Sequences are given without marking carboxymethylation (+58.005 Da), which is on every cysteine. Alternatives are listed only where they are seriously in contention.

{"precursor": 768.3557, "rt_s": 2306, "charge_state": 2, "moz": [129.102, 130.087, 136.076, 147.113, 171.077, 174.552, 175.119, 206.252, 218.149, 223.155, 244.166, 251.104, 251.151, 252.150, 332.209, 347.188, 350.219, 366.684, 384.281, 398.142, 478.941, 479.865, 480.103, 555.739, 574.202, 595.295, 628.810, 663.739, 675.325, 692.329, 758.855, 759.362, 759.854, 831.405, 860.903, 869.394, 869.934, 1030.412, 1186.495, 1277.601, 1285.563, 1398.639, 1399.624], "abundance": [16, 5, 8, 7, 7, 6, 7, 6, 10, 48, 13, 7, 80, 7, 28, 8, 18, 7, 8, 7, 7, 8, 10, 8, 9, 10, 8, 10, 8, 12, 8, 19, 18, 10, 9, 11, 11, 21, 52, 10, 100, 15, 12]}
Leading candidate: HLVGVCYTEEEAK
Posterior probability: 0.99
Other candidates: n/a
PTMs: only the fixed ones | Chemical formula: C66H102N16O24S | Calculated mass: 1534.6974 Da | Mass error: -0.3 ppm | Backbone bonds with an ion: 8 of 12 | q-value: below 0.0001 | Measured neutral mass: 1534.697 Da | Order not shown by the fragments: G4-V5, Y7-E10
Ions assigned: y1-H2O 129.102, y1-NH3 130.087, imm(Y) 136.076, y1 147.113, y2 218.149, a2 223.155, b2 251.151, b3-H2O 332.209, y3 347.188, b3 350.219, prec-H2O++ 759.362, prec-NH3++ 759.854, y7 869.394, y8 1030.412, y10 1186.495, y11 1285.563, y12 1398.639

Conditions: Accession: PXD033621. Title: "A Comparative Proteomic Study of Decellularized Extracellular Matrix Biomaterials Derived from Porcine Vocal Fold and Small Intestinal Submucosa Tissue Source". This one is from Sus scrofa. Conditions of this sample: material: vocal fold; treatment: native (not decellularized). The proteins underwent trypsin digestion. The instrument was Orbitrap Fusion.